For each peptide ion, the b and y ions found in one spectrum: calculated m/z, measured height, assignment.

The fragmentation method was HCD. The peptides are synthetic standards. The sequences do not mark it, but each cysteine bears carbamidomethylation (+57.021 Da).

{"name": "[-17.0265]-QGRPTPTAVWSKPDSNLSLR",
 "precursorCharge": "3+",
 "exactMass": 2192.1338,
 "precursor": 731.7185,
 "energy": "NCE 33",
 "peakList": {"175.119": [0.07, "y1"],"288.203": [0.01, "y2"],"325.162": [0.05, "b3"],"361.185": [0.01, "b7(2+)"],"375.235": [0.02, "y3"],"396.704": [0.01, "b8(2+)"],"451.241": [0.09, "y8(2+)"],"488.319": [0.02, "y4"],"515.288": [0.06, "y9(2+)"],"523.262": [0.04, "b5"],"539.277": [0.03, "b10(2+)"],"558.804": [0.01, "y10(2+)"],"602.362": [0.02, "y5"],"651.844": [0.03, "y11(2+)"],"689.394": [0.24, "y6"],"721.363": [0.05, "b7"],"792.400": [0.24, "b8"],"804.421": [0.09, "y7"],"835.947": [0.01, "y15(2+)"],"891.468": [0.39, "b9"],"901.474": [1.00, "y8"],"1029.569": [0.07, "y9"],"1077.548": [0.12, "b10"],"1116.601": [0.14, "y10"],"1164.580": [0.12, "b11"],"1292.675": [0.04, "b12"],"1302.680": [0.05, "y11"]}}

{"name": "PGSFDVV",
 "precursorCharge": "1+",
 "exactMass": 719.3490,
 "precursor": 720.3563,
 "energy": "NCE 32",
 "peakList": {"155.081": [0.14, "b2"],"217.155": [0.04, "y2"],"242.114": [0.31, "b3"],"389.182": [0.14, "b4"],"504.209": [1.00, "b5"],"603.277": [0.12, "b6"]}}

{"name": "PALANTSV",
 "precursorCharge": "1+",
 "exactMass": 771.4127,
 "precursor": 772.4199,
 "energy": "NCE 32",
 "peakList": {"169.097": [0.72, "b2"],"205.118": [0.04, "y2"],"282.181": [1.00, "b3"],"306.166": [0.08, "y3"],"353.218": [0.52, "b4"],"420.209": [0.05, "y4"],"467.261": [0.32, "b5"],"491.246": [0.04, "y5"],"568.309": [0.18, "b6"],"604.330": [0.04, "y6"],"655.341": [0.09, "b7"],"675.367": [0.01, "y7"]}}

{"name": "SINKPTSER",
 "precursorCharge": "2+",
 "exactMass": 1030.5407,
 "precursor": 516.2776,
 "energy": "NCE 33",
 "peakList": {"175.119": [0.07, "y1"],"201.123": [0.13, "b2"],"295.151": [0.01, "y5(2+)"],"315.166": [0.05, "b3"],"359.198": [0.04, "y6(2+)"],"391.194": [0.01, "y3"],"416.220": [0.13, "y7(2+)"],"472.762": [0.02, "y8(2+)"],"492.241": [0.04, "y4"],"589.294": [1.00, "y5"],"717.389": [0.12, "y6"],"831.432": [0.31, "y7"]}}

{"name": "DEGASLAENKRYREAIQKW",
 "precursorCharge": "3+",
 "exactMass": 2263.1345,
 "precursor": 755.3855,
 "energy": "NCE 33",
 "peakList": {"205.097": [0.24, "y1"],"245.077": [0.54, "b2"],"302.098": [0.41, "b3"],"333.192": [0.16, "y2"],"373.135": [0.06, "b4"],"746.413": [0.09, "y11(2+)"],"810.934": [0.07, "y12(2+)"],"846.452": [0.31, "y13(2+)"],"902.453": [0.06, "b16(2+)"],"902.995": [0.18, "y14(2+)"],"946.510": [0.67, "y15(2+)"],"966.482": [0.11, "b17(2+)"],"982.029": [0.24, "y16(2+)"],"1010.540": [1.00, "y17(2+)"],"1030.530": [0.17, "b18(2+)"]}}

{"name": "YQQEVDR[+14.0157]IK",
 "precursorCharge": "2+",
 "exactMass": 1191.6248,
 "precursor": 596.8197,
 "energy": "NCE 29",
 "peakList": {"147.113": [0.07, "y1"],"260.197": [0.03, "y2"],"292.129": [0.57, "b2"],"420.188": [0.10, "b3"],"430.314": [0.16, "y3"],"451.259": [0.16, "y7(2+)"],"467.225": [0.05, "b7(2+)"],"515.288": [0.20, "y8(2+)"],"523.767": [0.02, "b8(2+)"],"545.341": [0.15, "y4"],"549.230": [0.05, "b4"],"644.409": [0.24, "y5"],"763.326": [0.02, "b6"],"773.452": [0.44, "y6"],"901.510": [1.00, "y7"],"933.442": [0.04, "b7"],"1046.526": [0.05, "b8"]}}

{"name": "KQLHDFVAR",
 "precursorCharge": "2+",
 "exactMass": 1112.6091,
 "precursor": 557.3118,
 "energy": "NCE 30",
 "peakList": {"175.119": [0.26, "y1"],"246.156": [0.06, "y2"],"257.161": [0.06, "b2"],"370.245": [0.13, "b3"],"372.693": [0.18, "y6(2+)"],"429.235": [0.15, "y7(2+)"],"492.293": [0.33, "y4"],"493.264": [0.23, "y8(2+)"],"507.304": [0.06, "b4"],"607.320": [0.41, "y5"],"622.331": [0.05, "b5"],"744.379": [0.74, "y6"],"857.463": [1.00, "y7"],"985.521": [0.32, "y8"]}}

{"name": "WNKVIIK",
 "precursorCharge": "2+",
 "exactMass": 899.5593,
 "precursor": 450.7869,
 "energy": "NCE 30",
 "peakList": {"147.113": [1.00, "y1"],"260.197": [0.50, "y2"],"301.130": [0.16, "b2"],"357.747": [0.10, "y6(2+)"],"373.281": [0.33, "y3"],"429.224": [0.12, "b3"],"472.349": [0.47, "y4"],"528.293": [0.24, "b4"],"600.444": [0.55, "y5"],"641.377": [0.35, "b5"],"714.487": [0.94, "y6"],"754.461": [0.13, "b6"]}}

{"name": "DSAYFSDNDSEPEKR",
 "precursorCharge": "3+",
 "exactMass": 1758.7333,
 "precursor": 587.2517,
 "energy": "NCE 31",
 "peakList": {"175.119": [0.11, "y1"],"203.066": [0.25, "b2"],"265.158": [0.03, "y4(2+)"],"274.103": [0.24, "b3"],"303.214": [0.20, "y2"],"373.196": [0.02, "y6(2+)"],"430.709": [0.02, "y7(2+)"],"432.257": [0.02, "y3"],"437.167": [0.06, "b4"],"487.731": [0.17, "y8(2+)"],"529.309": [0.47, "y4"],"545.244": [0.19, "y9(2+)"],"588.760": [0.71, "y10(2+)"],"658.352": [0.09, "y5"],"662.294": [1.00, "y11(2+)"],"743.826": [0.43, "y12(2+)"],"745.384": [0.26, "y6"],"779.344": [0.19, "y13(2+)"],"860.411": [0.14, "y7"],"974.454": [0.15, "y8"],"1089.481": [0.12, "y9"],"1176.513": [0.25, "y10"],"1323.581": [0.04, "y11"]}}

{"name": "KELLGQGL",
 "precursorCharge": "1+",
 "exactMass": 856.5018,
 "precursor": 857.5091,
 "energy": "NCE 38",
 "peakList": {"132.102": [0.14, "y1"],"189.123": [0.06, "y2"],"258.145": [0.62, "b2"],"317.182": [0.08, "y3"],"371.229": [1.00, "b3"],"374.203": [0.09, "y4"],"484.313": [0.34, "b4"],"487.287": [0.07, "y5"],"541.334": [0.13, "b5"],"669.393": [0.08, "b6"]}}

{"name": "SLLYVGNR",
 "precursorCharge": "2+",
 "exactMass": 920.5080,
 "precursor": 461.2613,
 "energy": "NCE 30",
 "peakList": {"175.119": [0.08, "y1"],"201.123": [0.63, "b2"],"289.162": [0.02, "y2"],"314.207": [0.20, "b3"],"346.183": [0.30, "y3"],"445.252": [0.63, "y4"],"477.271": [0.02, "b4"],"608.315": [1.00, "y5"],"721.399": [0.84, "y6"]}}